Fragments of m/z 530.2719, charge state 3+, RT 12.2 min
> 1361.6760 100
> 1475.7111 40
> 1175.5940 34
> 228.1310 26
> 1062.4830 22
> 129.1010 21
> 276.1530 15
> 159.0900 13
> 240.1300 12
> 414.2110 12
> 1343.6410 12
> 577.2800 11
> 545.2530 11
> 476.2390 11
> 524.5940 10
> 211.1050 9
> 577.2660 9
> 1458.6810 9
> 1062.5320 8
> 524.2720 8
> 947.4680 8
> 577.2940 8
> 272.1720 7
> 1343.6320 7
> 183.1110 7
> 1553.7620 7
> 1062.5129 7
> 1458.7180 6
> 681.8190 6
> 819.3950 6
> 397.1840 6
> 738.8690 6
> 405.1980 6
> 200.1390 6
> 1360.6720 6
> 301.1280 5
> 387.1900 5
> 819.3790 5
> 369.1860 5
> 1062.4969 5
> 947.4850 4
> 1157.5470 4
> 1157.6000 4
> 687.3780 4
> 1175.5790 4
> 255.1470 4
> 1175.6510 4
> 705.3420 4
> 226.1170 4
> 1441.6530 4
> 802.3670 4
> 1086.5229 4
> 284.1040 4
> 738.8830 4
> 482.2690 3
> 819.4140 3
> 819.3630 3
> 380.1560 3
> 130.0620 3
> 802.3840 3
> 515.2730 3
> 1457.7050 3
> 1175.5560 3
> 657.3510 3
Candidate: INWLDKNQTAEKE (99%)
Mods: none | Chemical formula: C69H109N19O24 | Cleavages seen: 11 of 12 | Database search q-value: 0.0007 | From protein: Heat shock cognate 71 kDa protein (HSPA8, P11142) | Protein positions: 578-590 | Neutral mass: 1587.794 Da | Residues the ladder does not order: K12-E13
Peaks accounted for:
y11+ 1361.6760
y12+ 1475.7111
y10+ 1175.5940
b2+ 228.1310
y2+ 276.1530
imm W 159.0900
b3+ 414.2110
y11-H2O+ 1343.6410
y5+ 577.2800
y4+ 476.2390
parent-NH3+++ 524.5940
b2-NH3+ 211.1050
y12-NH3+ 1458.6810
parent-H2O+++ 524.2720
y9+ 1062.5129
b3-NH3+ 397.1840
y3+ 405.1980
a2+ 200.1390
internal NW 301.1280
y3-H2O+ 387.1900
y7+ 819.3790
y8+ 947.4850
y10-H2O+ 1157.6000
y6+ 705.3420
y7-NH3+ 802.3670
y12-H2O+ 1457.7050
b11++ 657.3510

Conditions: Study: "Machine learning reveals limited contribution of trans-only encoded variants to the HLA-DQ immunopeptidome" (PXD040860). The sample material stems from Homo sapiens. No protease was used to prepare these peptides. The instrument in this experiment was TripleTOF 5600.